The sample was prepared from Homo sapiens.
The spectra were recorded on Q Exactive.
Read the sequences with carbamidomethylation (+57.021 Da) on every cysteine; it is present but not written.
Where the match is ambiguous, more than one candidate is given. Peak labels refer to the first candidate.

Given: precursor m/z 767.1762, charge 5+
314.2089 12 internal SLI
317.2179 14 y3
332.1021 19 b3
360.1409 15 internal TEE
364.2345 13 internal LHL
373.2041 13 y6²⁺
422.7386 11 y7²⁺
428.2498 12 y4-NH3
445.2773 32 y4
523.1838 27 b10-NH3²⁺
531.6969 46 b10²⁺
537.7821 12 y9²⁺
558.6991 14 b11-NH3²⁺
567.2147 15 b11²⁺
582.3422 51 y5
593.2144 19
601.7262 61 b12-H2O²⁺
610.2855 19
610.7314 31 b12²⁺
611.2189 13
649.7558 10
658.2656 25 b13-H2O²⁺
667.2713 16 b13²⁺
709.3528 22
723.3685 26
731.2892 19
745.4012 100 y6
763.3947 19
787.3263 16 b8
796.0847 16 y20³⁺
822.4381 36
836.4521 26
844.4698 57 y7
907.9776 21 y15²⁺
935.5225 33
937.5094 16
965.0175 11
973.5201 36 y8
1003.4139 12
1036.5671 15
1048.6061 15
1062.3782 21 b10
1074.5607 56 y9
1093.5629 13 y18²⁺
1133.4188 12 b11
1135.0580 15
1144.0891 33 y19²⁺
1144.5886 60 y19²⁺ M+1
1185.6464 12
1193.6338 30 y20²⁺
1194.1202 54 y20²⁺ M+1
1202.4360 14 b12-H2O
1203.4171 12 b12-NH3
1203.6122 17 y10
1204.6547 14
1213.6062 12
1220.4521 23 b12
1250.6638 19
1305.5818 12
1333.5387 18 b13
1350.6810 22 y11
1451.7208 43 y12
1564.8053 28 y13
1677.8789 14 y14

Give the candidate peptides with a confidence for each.
CGNGGRANCDASLIVTEELHLITFETEVYHQGLK
Certainty: 99%

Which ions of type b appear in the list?
b3, b8, b10, b11, b12 and b13.

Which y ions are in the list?
y3, y4, y5, y6, y7, y8, y9, y10, y11, y12, y13, y14, y15, y18, y19 and y20.

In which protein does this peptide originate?
Signal transducer and activator of transcription 3 (STAT3, P40763), residues 418 to 451.